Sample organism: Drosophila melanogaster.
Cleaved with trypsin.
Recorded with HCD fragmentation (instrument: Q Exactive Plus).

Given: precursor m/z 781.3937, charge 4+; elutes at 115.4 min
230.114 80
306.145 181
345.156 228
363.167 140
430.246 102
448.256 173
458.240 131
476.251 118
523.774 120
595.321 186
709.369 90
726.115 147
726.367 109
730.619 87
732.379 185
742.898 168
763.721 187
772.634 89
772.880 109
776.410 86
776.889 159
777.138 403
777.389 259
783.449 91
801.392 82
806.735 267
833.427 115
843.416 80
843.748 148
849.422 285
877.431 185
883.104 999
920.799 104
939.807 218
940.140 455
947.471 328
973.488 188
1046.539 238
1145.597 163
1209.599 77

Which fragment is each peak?
y5 at 595.321 | y6 +H at 732.379 | y7 +T at 833.427 | y8 +N at 947.471 | y9 +V at 1046.539 | y9++ at 523.774 | y13++ at 742.898 | y18+++ at 709.369 | y19+++ +Y at 763.721 | y20++ +E at 1209.599 | y20+++ at 806.735 | y21+++ +Q at 849.422 | y22+++ +T at 883.104 | y23+++ +I at 920.799 | y24+++ +G at 939.807 | y25+++ +T at 973.488 | b3 +GFT at 306.145 | b4 +G at 363.167 | b5 +I at 476.251 | b22+++ at 843.416 | b4-H2O at 345.156 | b5-H2O at 458.240 | a5 at 448.256 | precursor-H2O++++ at 776.889 | precursor-NH3++++ at 777.138 | internal TQ at 230.114 | precursor-NH3++++ isotope at 777.389 | b22+++ isotope at 843.748 | y24+++ isotope at 940.140

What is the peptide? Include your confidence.
GFTGITQEYERPQMPELVVNTHGYTVR, 99%

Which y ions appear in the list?
y5, y6, y7, y8, y9, y13, y18, y19, y20, y21, y22, y23, y24 and y25.